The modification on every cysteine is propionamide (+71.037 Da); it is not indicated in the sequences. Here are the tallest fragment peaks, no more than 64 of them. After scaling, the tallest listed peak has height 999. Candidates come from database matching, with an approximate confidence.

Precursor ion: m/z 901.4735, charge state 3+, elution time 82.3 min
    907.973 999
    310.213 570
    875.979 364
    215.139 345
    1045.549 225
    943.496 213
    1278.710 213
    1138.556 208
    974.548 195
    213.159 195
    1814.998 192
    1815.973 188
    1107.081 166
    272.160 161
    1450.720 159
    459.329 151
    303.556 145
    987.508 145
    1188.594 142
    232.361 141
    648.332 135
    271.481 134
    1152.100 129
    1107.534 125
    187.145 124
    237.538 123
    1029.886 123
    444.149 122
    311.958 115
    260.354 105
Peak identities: a2 187.145; int(LV) 213.159; b2 215.139; int(LTG) 272.160; b3-H2O 310.213; y4 459.329; y17-CH4SO^2+ 875.979; y17^2+ 907.973; y18^2+ 943.496; y9 974.548; y21^2+ 1138.556; y13 1450.720
Proposed sequence: LTLVCESAPGPITM(+15.99)DLTGDLEALKK, 90%
Calculated mass: 2701.3918 Da
Precursor mass error: +2.5 ppm
Explained intensity: 58%
Bonds covered: 7 of 24
Stretches of unproven order: L1-T2, L3-V4, C5-S7, P9-I12, T13-L16, T17-E21, A22-K25

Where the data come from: Organism of origin: Bos taurus. Conditions of this sample: strain: German Holstein; material: kidney cortex and medulla; medium: total mixed ration, 15% crude protein. The digesting enzyme was trypsin. The peptides were measured on Q Exactive HF.